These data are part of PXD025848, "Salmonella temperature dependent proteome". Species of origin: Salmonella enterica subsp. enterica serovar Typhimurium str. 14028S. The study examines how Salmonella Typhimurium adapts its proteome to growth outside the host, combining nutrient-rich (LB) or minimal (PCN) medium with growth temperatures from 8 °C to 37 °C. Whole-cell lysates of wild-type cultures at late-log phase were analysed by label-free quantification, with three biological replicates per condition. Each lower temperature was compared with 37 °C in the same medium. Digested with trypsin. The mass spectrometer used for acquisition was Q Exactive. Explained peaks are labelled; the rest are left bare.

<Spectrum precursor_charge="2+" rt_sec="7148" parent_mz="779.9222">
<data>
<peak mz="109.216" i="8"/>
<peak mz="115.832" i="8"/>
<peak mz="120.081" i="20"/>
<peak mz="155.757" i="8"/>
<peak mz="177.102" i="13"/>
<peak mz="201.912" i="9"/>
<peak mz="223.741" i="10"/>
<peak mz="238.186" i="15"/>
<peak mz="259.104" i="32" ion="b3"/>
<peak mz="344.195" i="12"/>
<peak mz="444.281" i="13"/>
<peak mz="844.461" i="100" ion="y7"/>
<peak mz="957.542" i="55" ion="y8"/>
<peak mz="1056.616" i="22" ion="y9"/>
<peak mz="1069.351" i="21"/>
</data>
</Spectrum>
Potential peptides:
1) SGNLMVLPLDQMLK [90%]
Calculated mass: 1557.8259 Da
Matched intensity: 61%
Bond coverage: 4 of 13
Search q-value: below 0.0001
Order taken from the database: S1-N3, L4-M5, P8-K14